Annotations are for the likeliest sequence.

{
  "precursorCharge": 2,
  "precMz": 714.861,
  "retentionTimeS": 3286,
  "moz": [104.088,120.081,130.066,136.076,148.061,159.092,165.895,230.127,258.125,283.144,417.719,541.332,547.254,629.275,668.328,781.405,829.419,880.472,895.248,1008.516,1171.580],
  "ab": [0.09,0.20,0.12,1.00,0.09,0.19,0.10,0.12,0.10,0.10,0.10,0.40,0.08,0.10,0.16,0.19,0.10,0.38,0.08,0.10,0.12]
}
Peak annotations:
* 668.328 = y6
* 781.405 = y7 +L
* 880.472 = y8 +V
* 1008.516 = y9 +Q
* 1171.580 = y10 +Y
* 258.125 = b2 +WA
* 230.127 = a2
* 136.076 = Y immonium
* 159.092 = W immonium
Best candidate: WAYQVLATEGYK
Confidence: 90%
Modified residues: none; Formula: C68H97N15O19; Calculated mass: 1427.7085 Da; Matched intensity: 60%; Cleavages seen: 5 of 11; From protein: Endo-1,4-beta-xylanase (xynA, E0YL13); Residues: 192-203; Organism: Bacillus amyloliquefaciens; Residues the ladder does not order: W1-A2, A7-K12

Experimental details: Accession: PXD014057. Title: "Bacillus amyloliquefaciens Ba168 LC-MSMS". The analysed material came from Bacillus amyloliquefaciens. Shotgun proteomic profiling of the secreted proteins of the biocontrol strain Bacillus amyloliquefaciens Ba168 to identify antimicrobial proteins active against apple blue mold (Penicillium expansum). A single culture supernatant protein sample was analysed; no comparative groups. Sample details: strain: Ba168 (CGMCC 6462); material: culture supernatant proteins; medium: inorganic nitrogen medium (glucose, ammonium sulfate); time: 72 h; extract: ammonium sulfate precipitate, tryptic digest. The protease used was trypsin. The instrument used was Q Exactive.